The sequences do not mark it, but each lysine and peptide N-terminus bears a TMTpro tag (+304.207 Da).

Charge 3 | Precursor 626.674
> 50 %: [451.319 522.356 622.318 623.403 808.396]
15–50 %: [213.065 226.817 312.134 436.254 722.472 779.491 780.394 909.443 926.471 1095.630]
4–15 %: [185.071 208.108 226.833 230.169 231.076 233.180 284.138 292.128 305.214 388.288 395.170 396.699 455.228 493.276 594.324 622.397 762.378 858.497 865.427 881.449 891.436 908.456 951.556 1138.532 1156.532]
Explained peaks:
int(TW[+3.9949]) 292.128
whole tag 305.214
b(1) 436.254
y(1) 451.319
b(2) 493.276
y(2) 522.356
a(3) 594.324
b(3) 622.318
y(3) 623.403
y(4) 722.472
y(5) 779.491
b(4) 808.396
a(5) 881.449
b(5)-H2O 891.436
b(5) 909.443
y(6)-H2O 951.556
b(7)-H2O 1138.532
b(7) 1156.532
Likeliest peptide: MGEWTW[+3.9949]GVTAK
Confidence in the match: 0.90
Elemental formula: C73[13C]14H134N16[15N]4O23S
Calculated monoisotopic mass: 1877.0003 Da
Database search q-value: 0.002
Protein's organism: Bdellovibrio bacteriovorus
Neutral mass: 1877.000 Da
Stretches of unproven order: none

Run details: Digestion enzyme: trypsin. Which instrument? Orbitrap Fusion Lumos.